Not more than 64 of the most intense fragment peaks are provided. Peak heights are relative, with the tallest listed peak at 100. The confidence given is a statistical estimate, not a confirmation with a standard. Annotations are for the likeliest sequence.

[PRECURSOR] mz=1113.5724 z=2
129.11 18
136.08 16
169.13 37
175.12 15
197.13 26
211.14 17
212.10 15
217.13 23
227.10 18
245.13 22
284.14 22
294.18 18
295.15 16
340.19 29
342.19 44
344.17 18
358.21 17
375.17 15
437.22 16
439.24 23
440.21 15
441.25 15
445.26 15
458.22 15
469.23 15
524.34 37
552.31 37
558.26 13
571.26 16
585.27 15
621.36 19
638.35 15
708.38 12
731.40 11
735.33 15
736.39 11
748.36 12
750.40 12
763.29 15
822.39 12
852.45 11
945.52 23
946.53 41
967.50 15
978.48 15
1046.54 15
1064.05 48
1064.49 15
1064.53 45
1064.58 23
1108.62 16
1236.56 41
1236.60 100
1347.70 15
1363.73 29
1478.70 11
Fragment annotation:
m/z 169.13: a2
m/z 175.12: y1
m/z 197.13: b2
m/z 294.18: b3
m/z 344.17: y2-17
m/z 439.24: PPFP internal
m/z 441.25: b4
m/z 621.36: y4
m/z 750.40: y5
m/z 1064.05: y17(2+)
m/z 1236.60: y9
m/z 1478.70: y11
Peptide candidates:
* VPPFPLPLEPC[+57.0215]TQEFLWR (99%)
PTMs: carbamidomethylation on C11 | Formula: C107H156N24O26S | Calculated monoisotopic mass: 2225.1343 Da | Bonds covered: 9 of 17 | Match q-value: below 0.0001 | Protein's organism: Homo sapiens | Stretches of unproven order: P5-P7, L8-E9, P10-Q13, F15-W17

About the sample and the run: The sample was prepared from Homo sapiens. Sample details: material: induced pluripotent stem cells; strain: 32R1-P32. The peptides come from proteins digested with trypsin. The instrument was TripleTOF 5600.